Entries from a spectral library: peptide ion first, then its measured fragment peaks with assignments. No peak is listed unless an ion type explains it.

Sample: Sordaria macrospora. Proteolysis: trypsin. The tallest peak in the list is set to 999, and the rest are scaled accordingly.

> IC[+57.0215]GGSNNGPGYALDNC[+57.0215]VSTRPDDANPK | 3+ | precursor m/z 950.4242
218.060 | 53 "internal C[+57.0215]G"; 226.154 | 95 "y(2)-H2O";
244.165 | 524 "y(2)"; 246.126 | 91 "a(2)";
274.122 | 288 "b(2)"; 275.081 | 139 "internal NC[+57.0215]";
318.143 | 25 "internal PGY"; 331.143 | 55 "b(3)";
341.180 | 21 "y(3)-NH3"; 358.207 | 54 "y(3)";
362.112 | 75 "internal C[+57.0215]GGS"; 388.165 | 34 "b(4)";
389.181 | 41 "internal PGYA"; 429.246 | 493 "y(4)";
457.186 | 32 "b(5)-H2O"; 544.275 | 203 "y(5)";
571.227 | 23 "b(6)-H2O"; 572.209 | 34 "b(6)-NH3";
589.237 | 45 "b(6)"; 617.292 | 58 "internal PGYALD";
686.258 | 78 "b(7)-NH3"; 703.274 | 94 "b(7)";
738.334 | 33 "y(7)-H2O"; 743.275 | 95 "b(8)-NH3";
756.358 | 108 "y(7)"; 760.304 | 67 "b(8)";
851.387 | 70 "y(15)²⁺"; 857.368 | 54 "b(9)";
912.444 | 25 "y(8)"; 968.435 | 58 "y(17)²⁺";
1013.499 | 24 "y(9)"; 1083.499 | 23 "y(10)-NH3";
1100.535 | 306 "y(10)"; 1131.022 | 29 "y(21)²⁺";
1199.592 | 30 "y(11)"; 1223.052 | 20 "y(23)-NH3²⁺";
1288.556 | 118 "y(25)²⁺"; 1359.609 | 81 "y(12)";
1455.649 | 30 "y(13)-H2O"; 1473.662 | 522 "y(13)";
1588.698 | 346 "y(14)"; 1701.761 | 111 "y(15)";
1772.825 | 519 "y(16)"; 1992.896 | 98 "y(18)";
2072.920 | 65 "y(19)-NH3"; 2089.962 | 963 "y(19)";
2129.933 | 52 "y(20)-NH3"; 2146.977 | 999 "y(20)";
2559.111 | 299 "y(25)-NH3"
Confidence: high